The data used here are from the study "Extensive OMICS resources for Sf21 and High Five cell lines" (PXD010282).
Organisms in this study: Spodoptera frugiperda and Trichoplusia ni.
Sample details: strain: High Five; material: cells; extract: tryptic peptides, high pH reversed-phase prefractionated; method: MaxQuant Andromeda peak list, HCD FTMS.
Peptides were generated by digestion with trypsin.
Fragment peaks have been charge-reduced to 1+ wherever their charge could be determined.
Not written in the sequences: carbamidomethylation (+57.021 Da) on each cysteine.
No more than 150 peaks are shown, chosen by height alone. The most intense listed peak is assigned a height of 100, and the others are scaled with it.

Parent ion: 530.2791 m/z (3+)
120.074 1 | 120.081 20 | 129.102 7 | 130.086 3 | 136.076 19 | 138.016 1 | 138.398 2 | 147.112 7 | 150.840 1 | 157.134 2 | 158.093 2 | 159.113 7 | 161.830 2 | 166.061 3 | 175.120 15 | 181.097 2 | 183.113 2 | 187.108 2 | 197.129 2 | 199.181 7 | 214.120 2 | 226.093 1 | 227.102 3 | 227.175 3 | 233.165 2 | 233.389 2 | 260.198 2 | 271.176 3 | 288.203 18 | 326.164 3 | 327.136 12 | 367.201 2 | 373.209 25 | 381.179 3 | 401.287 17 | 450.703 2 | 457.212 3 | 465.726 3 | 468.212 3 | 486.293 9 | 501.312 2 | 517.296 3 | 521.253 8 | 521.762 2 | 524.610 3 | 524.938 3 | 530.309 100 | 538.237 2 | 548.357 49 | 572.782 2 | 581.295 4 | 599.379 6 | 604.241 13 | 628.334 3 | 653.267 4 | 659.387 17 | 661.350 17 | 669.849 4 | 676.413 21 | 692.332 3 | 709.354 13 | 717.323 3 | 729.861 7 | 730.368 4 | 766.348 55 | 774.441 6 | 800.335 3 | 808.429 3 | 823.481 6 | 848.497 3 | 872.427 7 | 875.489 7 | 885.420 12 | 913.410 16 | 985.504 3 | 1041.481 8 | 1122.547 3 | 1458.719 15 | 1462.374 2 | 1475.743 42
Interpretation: IHRDEDFQFILR (almost certain)
Mods: none
Elemental formula: C72H109N21O20
Share of listed intensity explained: 49%
Bond coverage: 9 of 11
Peak identities:
- 175.120: y1 +R
- 288.203: y2 +L
- 401.287: y3 +I
- 548.357: y4 +F
- 676.413: y5 +Q
- 823.481: y6 +F
- 669.849: y10^2
- 1475.743: y11 +H
- 326.164: b5^2
- 766.348: b6 +D
- 913.410: b7 +F
- 457.212: b7^2
- 1041.481: b8 +Q
- 158.093: y1-NH3
- 271.176: y2-NH3
- 659.387: y5-NH3
- 1458.719: y11-NH3
- 729.861: y11-NH3^2
- 885.420: a7
- 524.610: p-NH3^3
- 199.181: internal IL-CO
- 227.175: internal IL
- 538.237: internal HRDE
- 120.081: Imm-F
- 730.368: y11-NH3^2+i